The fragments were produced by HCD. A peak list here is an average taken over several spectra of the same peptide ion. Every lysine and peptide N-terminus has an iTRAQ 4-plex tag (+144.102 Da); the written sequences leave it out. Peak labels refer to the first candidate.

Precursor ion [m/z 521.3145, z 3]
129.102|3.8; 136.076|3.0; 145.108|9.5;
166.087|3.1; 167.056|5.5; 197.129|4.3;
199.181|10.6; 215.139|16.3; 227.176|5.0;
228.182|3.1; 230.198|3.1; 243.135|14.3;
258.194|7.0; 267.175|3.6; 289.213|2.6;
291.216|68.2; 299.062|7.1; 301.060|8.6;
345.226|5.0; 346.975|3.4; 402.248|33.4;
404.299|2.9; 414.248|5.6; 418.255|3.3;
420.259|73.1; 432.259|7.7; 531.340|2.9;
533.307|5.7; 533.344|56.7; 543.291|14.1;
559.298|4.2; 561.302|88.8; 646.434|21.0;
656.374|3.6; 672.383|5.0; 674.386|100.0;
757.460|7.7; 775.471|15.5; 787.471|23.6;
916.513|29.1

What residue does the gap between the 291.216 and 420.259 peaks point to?
The gap amounts to 129.043; the matching residue is glutamate (E) at residue mass 129.043.

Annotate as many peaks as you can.
| m/z | ion |
|---|---|
| 291.216 | y1+ +K |
| 420.259 | y2+ +E |
| 533.344 | y3+ +L |
| 267.175 | y3++ |
| 775.471 | y5+ +EL |
| 258.194 | b1+ +L |
| 345.226 | b2+ +S |
| 432.259 | b3+ +S |
| 561.302 | b4+ +E |
| 674.386 | b5+ +L |
| 787.471 | b6+ +I |
| 916.513 | b7+ +E |
| 402.248 | y2-H2O+ |
| 757.460 | y5-H2O+ |
| 414.248 | b3-H2O+ |
| 543.291 | b4-H2O+ |
| 656.374 | b5-H2O+ |
| 230.198 | a1+ |
| 533.307 | a4+ |
| 199.181 | internal-LI-CO |
| 215.139 | internal-EL-CO |
| 227.176 | internal-LI |
| 243.135 | internal-EL |
| 145.108 | whole tag |

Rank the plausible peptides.
LSSELIELLEK [99%]

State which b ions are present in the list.
b1, b2, b3, b4, b5, b6 and b7.

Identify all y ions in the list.
y1, y2, y3 and y5.

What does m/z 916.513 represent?
m/z 916.513, ion b7+, the first 7 residues (LSSELIE), charge 1+.